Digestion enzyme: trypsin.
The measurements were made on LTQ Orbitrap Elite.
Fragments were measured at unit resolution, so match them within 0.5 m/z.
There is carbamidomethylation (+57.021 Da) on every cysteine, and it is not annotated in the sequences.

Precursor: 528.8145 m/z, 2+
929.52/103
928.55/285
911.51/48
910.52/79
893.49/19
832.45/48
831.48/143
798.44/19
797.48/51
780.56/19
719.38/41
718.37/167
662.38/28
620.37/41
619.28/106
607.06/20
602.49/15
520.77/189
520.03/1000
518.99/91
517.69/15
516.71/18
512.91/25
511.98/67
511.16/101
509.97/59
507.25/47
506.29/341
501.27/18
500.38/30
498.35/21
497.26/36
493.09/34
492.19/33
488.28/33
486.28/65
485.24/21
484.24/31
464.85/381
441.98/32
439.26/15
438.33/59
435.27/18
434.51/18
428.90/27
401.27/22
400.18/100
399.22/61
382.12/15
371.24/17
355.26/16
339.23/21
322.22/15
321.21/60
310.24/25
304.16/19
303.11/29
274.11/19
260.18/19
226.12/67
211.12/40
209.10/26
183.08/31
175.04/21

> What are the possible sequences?
KPLVMNNIK
Estimated confidence: 99%

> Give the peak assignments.
260.18 → y2 +IK
488.28 → y4 +NN
619.28 → y5 +M
310.24 → y5(2+)
718.37 → y6 +V
831.48 → y7 +L
928.55 → y8 +P
464.85 → y8(2+)
226.12 → b2 +KP
339.23 → b3 +L
438.33 → b4 +V
797.48 → b7 +MNN
910.52 → b8 +I
209.10 → b2-NH3
321.21 → b3-H2O
520.03 → p-H2O(2+)
520.77 → p-NH3(2+)
439.26 → b4 isotope
620.37 → y5 isotope
719.38 → y6 isotope
798.44 → b7 isotope
832.45 → y7 isotope
929.52 → y8 isotope

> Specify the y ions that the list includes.
y2, y4, y5, y6, y7 and y8.

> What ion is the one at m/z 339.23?
m/z 339.23 is assigned as b3, that is, the first 3 residues (KPL), charge 1+.

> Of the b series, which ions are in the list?
b2, b3, b4, b7 and b8.

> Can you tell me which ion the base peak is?
m/z 520.03 is due to p-H2O(2+), that is, the whole peptide after loss of water.